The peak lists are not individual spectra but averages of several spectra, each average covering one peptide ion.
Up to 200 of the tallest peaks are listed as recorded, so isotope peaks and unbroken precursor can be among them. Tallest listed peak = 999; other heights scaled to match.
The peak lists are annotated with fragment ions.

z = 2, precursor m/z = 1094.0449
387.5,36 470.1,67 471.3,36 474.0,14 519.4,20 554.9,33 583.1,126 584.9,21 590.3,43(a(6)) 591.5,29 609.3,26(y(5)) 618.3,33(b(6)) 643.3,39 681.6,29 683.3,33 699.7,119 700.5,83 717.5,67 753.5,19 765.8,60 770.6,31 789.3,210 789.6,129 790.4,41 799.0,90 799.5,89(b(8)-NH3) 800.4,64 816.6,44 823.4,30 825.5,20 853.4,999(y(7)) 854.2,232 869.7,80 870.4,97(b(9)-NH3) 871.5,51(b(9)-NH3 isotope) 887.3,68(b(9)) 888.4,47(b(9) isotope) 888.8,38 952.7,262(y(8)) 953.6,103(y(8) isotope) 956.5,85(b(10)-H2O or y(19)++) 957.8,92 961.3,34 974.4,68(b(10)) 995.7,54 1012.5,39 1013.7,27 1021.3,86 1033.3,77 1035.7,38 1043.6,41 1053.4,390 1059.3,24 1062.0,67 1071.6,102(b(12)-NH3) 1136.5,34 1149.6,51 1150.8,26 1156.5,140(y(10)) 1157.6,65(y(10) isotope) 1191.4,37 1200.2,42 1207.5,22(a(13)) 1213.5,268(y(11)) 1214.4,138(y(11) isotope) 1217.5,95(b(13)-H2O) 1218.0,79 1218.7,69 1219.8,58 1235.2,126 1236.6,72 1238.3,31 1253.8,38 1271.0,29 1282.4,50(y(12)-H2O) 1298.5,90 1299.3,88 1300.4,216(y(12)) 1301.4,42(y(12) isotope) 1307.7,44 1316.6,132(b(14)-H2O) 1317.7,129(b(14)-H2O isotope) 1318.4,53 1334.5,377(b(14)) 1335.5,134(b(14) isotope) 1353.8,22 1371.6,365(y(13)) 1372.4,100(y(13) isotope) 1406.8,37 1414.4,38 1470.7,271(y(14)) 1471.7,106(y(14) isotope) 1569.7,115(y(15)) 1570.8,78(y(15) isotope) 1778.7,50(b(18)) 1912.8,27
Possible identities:
1. QM[Oxidation]GATLVVASGGFVPM[Oxidation]AEYVK 99%
PTMs: oxidation on M2 and oxidation on M16
Intensity explained: 56%
Cleavages seen: 10 of 20
Protein: Probable phosphoserine phosphatase (SPBC3H7.07c, O74382)
Location: 161-181

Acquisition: The specimen is from Schizosaccharomyces pombe. These are CID spectra. Fragments were measured at unit resolution, so match them within 0.5 m/z.